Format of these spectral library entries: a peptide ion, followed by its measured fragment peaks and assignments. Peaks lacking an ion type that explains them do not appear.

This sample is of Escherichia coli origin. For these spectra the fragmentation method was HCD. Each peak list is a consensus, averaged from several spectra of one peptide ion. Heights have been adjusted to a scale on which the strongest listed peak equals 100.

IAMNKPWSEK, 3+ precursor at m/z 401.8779
84.045 8 imm. E-H2O
84.081 18 imm. K-NH3
86.097 100 imm. L/I
102.055 4 imm. E
104.053 12 imm. M
129.102 50 y1-H2O
130.086 10 y1-NH3
147.113 18 y1
157.133 11 a2
159.092 5 imm. W
185.128 5 b2
258.145 6 y2-H2O
276.156 4 y2
363.187 5 y3
444.731 3 y7(2+)
510.253 4 y8(2+)
545.768 6 y9(2+)
646.325 15 y5
774.416 3 y6
888.459 5 y7
Probability: 99%

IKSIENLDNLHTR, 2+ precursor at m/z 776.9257
110.072 10 imm. H
173.130 11 int SI-CO
175.120 20 y1
201.125 7 int SI
225.161 4 b2-NH3
242.188 36 b2
276.169 15 y2
311.210 9 b3-H2O
329.221 18 b3
413.228 19 y3
526.315 8 y4
571.350 7 b5
640.357 33 y5
647.335 7 y11-H2O(2+)
647.831 8 y11-NH3(2+)
656.342 18 y11(2+)
711.382 5 y12-H2O(2+)
711.879 8 y12-NH3(2+)
720.388 40 y12(2+)
755.385 31 y6
767.927 20 prec-H2O(2+)
768.422 28 prec-NH3(2+)
868.470 18 y7
982.513 41 y8
1093.551 7 y9-H2O
1111.555 52 y9
1224.642 24 y10
1293.670 10 y11-H2O
1294.658 11 y11-NH3
1311.675 100 y11
Probability: 99%

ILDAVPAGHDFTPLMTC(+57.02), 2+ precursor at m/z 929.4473
133.043 5 imm. C(cam)
143.118 6 int AV-CO
171.113 5 int AV
179.048 77 y1
183.150 16 int PL-CO
187.072 7 int DA
199.180 19 a2
211.144 23 int PL
227.175 20 b2
229.118 4 int LD
262.086 6 y2-H2O
280.096 100 y2
286.140 29 int DAV
300.156 24 int LDA
342.184 4 int PLM
342.203 30 b3
385.244 12 a4
393.126 11 y3-H2O
399.224 33 int LDAV
411.137 17 y3
413.240 35 b4
478.204 20 int PAGHD
484.313 14 a5
512.309 11 b5
621.273 33 y5
625.273 7 y11(2+)
920.449 5 prec-H2O(2+)
1136.574 5 b11
1219.608 11 b12-H2O
1237.620 21 b12
1328.573 7 y12-H2O
1346.587 41 y12
1447.756 12 b14
1578.802 5 b15
Probability: 99%